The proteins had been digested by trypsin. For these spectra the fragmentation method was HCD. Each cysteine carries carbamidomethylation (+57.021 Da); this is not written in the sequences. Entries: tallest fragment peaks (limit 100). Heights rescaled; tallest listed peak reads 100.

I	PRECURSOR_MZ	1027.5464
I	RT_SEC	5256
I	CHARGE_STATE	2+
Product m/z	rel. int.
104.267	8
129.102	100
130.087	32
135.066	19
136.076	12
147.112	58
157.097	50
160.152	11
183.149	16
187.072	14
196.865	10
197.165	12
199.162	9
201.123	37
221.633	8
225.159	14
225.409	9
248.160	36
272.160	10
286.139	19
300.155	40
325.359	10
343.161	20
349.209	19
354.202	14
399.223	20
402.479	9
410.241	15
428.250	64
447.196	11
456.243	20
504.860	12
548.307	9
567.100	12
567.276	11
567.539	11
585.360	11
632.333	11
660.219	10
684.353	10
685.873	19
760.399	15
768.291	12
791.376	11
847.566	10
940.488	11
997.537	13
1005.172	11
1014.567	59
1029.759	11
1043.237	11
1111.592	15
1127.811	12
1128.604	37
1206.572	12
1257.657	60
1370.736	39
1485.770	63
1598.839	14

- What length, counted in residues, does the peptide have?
  19 residues in total.

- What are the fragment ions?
  a2 129.102
y1-NH3 130.087
y1 147.112
b2 157.097
internal EG 187.072
y2 248.160
b3 286.139
internal EGL 300.155
b4 343.161
y3 349.209
internal VEGL 399.223
a5 428.250
b5 456.243
y5 548.307
b7 684.353
y12^2+ 685.873
y17-H2O^2+ 940.488
y9-NH3 997.537
y9 1014.567
y10-NH3 1111.592
y10 1128.604
y11 1257.657
y12 1370.736
y13 1485.770
y14 1598.839

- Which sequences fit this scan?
  GVEGLIDIENPNRVAQTTK
Confidence: high, 99%
Other possibilities: none

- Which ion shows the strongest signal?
  m/z 129.102 is labelled a2, which refers to the first 2 residues (GV), charge 1+, minus CO.

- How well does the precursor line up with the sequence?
  A theoretical m/z of 1027.5475 puts the error at -1.0 ppm.

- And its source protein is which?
  28 kDa heat- and acid-stable phosphoprotein (Pdap1, Q3UHX2), residues 76 to 94.

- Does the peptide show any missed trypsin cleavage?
  Yes, 1: after R13.